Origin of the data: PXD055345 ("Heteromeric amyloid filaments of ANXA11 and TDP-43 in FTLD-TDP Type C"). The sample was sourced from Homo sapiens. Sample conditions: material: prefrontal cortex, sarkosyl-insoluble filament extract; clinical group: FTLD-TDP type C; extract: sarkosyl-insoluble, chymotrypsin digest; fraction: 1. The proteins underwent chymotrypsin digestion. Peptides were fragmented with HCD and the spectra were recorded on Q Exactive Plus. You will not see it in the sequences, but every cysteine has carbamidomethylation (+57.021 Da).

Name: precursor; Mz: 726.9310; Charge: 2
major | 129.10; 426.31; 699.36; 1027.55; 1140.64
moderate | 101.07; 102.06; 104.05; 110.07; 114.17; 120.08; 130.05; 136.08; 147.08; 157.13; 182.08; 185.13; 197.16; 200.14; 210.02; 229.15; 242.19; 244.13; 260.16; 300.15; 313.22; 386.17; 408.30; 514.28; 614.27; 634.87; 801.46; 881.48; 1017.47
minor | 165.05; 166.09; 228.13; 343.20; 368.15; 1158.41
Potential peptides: {"ALKLPETRGQVLQ": "almost certain, 99%"}
Elemental formula: C64H113N19O19
Calculated mass: 1451.8460 Da
Mass error: +1.0 ppm
Matched intensity: 51%
Backbone bonds with an ion: 6 of 12
Protein: Synaptic vesicle glycoprotein 2A (SV2A, Q7L0J3)
Position in protein: 730-742
Taxon: Homo sapiens
Observed mass: 1451.847 Da
Residues whose order the peaks leave open: A1-L2, P5-E6, T7-V11
Ions assigned: y1 +Q 147.08, y2 +L 260.16, y7 801.46, y9 +PE 1027.55, y9(2+) 514.28, y10 +L 1140.64, y11(2+) +K 634.87, b2 +AL 185.13, b3 +K 313.22, b4 +L 426.31, y1-NH3 130.05, b4-H2O 408.30, a2 157.13, int. QV-CO 200.14, int. QV 228.13, int. LK 242.19, immonium Q 101.07, immonium E 102.06